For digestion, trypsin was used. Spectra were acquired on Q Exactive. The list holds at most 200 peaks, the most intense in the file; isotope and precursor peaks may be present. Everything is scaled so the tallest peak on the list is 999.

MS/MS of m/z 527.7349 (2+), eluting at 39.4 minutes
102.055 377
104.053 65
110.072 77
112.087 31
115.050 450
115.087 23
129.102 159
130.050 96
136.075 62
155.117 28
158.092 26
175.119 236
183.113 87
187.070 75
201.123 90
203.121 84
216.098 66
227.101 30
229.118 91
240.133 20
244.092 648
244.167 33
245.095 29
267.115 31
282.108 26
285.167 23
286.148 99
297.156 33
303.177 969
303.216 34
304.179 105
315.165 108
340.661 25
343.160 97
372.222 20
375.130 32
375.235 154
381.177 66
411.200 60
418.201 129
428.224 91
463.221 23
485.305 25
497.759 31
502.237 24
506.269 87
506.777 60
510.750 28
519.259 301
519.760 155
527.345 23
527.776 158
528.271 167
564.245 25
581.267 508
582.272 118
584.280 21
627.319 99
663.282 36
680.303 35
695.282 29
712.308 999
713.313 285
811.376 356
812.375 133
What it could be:
1. GGEVMYDQR, probability 99%
PTMs: none
Intensity explained: 72%
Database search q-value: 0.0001
Fragment matches: 102.055 = imm. E, 104.053 = imm. M, 112.087 = imm. R-NH3, 115.050 = b2, 136.075 = imm. Y, 158.092 = y1-NH3, 175.119 = y1, 187.070 = internal GE, 201.123 = internal EV-CO, 216.098 = a3, 229.118 = internal EV, 244.092 = b3, 245.095 = b3 13C, 285.167 = y2-H2O, 286.148 = y2-NH3, 303.177 = y2, 304.179 = y2 13C, 315.165 = a4, 343.160 = b4, 418.201 = y3, 564.245 = y4-NH3, 581.267 = y4, 582.272 = y4 13C, 695.282 = y5-NH3, 712.308 = y5, 713.313 = y5 13C, 811.376 = y6, 812.375 = y6 13C